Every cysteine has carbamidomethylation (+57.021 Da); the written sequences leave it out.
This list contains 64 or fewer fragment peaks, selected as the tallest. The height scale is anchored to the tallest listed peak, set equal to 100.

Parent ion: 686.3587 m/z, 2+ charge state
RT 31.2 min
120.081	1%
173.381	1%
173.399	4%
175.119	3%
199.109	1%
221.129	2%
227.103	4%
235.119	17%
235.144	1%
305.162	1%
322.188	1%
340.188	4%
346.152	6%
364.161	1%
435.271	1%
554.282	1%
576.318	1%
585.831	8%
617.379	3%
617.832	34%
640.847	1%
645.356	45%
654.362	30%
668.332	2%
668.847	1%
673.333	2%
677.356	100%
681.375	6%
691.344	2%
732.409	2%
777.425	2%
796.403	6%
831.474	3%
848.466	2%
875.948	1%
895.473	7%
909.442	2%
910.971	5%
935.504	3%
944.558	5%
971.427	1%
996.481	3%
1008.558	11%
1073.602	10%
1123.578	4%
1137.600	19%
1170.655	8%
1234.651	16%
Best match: HPELVDM[Oxidation]VIFR [high]
Elemental formula: C62H98N16O17S
Theoretical neutral mass: 1370.7017 Da
Error: +0.9 ppm
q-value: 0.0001
Organism: Ferrimicrobium acidiphilum
Observed mass: 1370.703 Da
What each peak is: 175.119 -> y1, 322.188 -> y2, 435.271 -> y3, 681.375 -> y5, 796.403 -> y6, 895.473 -> y7, 1008.558 -> y8, 1137.600 -> y9, 1234.651 -> y10, 617.832 -> y10^2, 235.119 -> b2, 364.161 -> b3, 576.318 -> b5, 691.344 -> b6, 305.162 -> y2-17, 617.379 -> y5-64, 732.409 -> y6-64, 831.474 -> y7-64, 944.558 -> y8-64, 1073.602 -> y9-64, 1170.655 -> y10-64, 585.831 -> y10-64^2, 346.152 -> b3-18, 673.333 -> b6-18, 654.362 -> precursor-64^2, 677.356 -> precursor-18^2, 199.109 -> PE-28 internal, 227.103 -> PE internal, 340.188 -> PEL internal, 554.282 -> PELVD internal, 120.081 -> Imm-F

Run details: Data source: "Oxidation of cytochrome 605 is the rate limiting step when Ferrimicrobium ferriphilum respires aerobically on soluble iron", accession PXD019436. The biological source of the sample is Ferrimicrobium acidiphilum DSM 19497. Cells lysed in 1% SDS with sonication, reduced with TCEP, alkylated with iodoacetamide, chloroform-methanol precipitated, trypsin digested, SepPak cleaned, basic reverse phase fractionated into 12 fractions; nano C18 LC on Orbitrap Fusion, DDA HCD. Sample details: run type: fraction series; strain: DSM 19497; material: cells; fraction: basic reverse phase fraction 10. The digest was prepared with trypsin. Recorded with HCD fragmentation (instrument: Orbitrap Fusion).